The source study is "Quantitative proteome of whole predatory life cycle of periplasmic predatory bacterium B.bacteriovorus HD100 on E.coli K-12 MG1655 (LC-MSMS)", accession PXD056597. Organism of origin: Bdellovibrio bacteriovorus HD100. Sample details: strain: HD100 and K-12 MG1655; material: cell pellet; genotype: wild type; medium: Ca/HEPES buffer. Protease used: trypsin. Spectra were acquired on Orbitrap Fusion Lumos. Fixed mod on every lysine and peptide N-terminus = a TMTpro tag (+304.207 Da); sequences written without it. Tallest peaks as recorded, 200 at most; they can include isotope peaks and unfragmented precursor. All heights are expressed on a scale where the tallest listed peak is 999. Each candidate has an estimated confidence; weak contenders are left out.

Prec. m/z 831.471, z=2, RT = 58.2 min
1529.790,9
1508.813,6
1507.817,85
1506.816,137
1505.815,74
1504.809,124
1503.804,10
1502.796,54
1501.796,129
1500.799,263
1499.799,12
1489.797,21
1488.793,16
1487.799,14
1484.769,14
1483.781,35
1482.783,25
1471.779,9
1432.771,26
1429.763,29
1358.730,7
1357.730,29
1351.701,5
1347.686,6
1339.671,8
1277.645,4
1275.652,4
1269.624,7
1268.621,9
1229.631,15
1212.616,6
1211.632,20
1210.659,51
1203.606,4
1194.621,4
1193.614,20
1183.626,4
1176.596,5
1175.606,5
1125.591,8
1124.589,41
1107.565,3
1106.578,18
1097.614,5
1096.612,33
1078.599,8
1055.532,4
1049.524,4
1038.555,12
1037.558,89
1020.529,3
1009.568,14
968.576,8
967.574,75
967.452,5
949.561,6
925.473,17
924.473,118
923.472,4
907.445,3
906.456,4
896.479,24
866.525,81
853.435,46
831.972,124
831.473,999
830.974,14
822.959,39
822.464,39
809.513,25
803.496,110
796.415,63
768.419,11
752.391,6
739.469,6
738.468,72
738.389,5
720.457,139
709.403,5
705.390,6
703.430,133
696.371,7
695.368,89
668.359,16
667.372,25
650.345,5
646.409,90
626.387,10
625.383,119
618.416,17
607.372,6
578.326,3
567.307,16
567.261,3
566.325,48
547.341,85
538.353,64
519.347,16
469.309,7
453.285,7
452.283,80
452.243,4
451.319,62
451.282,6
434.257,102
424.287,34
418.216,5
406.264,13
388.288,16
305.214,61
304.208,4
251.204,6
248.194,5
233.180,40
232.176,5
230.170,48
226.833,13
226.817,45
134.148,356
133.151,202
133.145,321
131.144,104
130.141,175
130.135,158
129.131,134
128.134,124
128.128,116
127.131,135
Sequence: FNETGALSSK
Probability: 0.99
PTMs: only the fixed ones | Monoisotopic mass: 1660.9281 Da | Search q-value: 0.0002 | From protein: Uncharacterized protein (Bd3604, Q6MHE5) | Position in protein: 156-165 | Taxon: Bdellovibrio bacteriovorus | Precursor neutral mass: 1660.927 Da | Residues the ladder does not order: none
Peaks accounted for:
  451.32 y1 +K
  538.35 y2 +S
  625.38 y3 +S
  738.47 y4 +L
  866.53 y6 +GA
  967.57 y7 +T
  1096.61 y8 +E
  1210.66 y9 +N
  452.28 b1 +F
  566.33 b2 +N
  695.37 b3 +E
  796.42 b4 +T
  853.44 b5 +G
  924.47 b6 +A
  1037.56 b7 +L
  1124.59 b8 +S
  1211.63 b9 +S
  607.37 y3-H2O
  720.46 y4-H2O
  949.56 y7-H2O
  1078.60 y8-H2O
  906.46 b6-H2O
  907.45 b6-NH3
  1020.53 b7-NH3
  1106.58 b8-H2O
  1107.57 b8-NH3
  1193.61 b9-H2O
  424.29 a1
  667.37 a3
  768.42 a4
  896.48 a6
  1009.57 a7
  1183.63 a9
  822.46 precursor-H2O^2
  831.47 precursor^2
  305.21 whole tag
  127.13 reporter ion
  128.13 reporter ion
  128.13 reporter ion
  129.13 reporter ion
  130.14 reporter ion
  130.14 reporter ion
  131.14 reporter ion
  133.15 reporter ion
  133.15 reporter ion
  134.15 reporter ion
  453.29 b1 M+1
  626.39 y3 M+1
  696.37 b3 M+1
  739.47 y4 M+1
  822.96 precursor-H2O^2 M+1
  831.97 precursor^2 M+1
  925.47 b6 M+1
  968.58 y7 M+1
  1038.56 b7 M+1
  1097.61 y8 M+1
  1125.59 b8 M+1
  1194.62 b9-H2O M+1